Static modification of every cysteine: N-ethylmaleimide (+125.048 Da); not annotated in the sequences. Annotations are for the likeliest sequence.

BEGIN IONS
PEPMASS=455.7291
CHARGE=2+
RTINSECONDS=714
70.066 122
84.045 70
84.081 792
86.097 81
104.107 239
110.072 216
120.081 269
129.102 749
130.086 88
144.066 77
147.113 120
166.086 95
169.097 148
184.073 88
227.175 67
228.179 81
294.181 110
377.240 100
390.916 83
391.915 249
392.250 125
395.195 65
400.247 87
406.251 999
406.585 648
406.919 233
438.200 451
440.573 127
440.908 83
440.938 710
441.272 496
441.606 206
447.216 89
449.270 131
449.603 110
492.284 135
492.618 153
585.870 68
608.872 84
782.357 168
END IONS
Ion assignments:
mz,ion
147.11,y1 +K
294.18,y2 +F
782.36,y6
129.10,y1-18
130.09,y1-17
447.22,p-17^2
84.05,imm. E-18
84.08,imm. K-17
120.08,imm. F
Ranking: {"KTEEEFK": "weak, 60%", "another sequence or form": "weak, 40%"}
Precursor neutral mass: 909.444 Da

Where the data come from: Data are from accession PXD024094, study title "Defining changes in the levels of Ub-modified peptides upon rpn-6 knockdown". The sample was taken from Caenorhabditis elegans. Recorded for this sample: material: whole worms; genotype: wild type; time: day 5 of adulthood; extract: diGly (K-ε-GG) peptide enrichment; treatment: vector RNAi (control). Cleavage enzyme: trypsin. How were the spectra acquired? On Q Exactive HF, using HCD.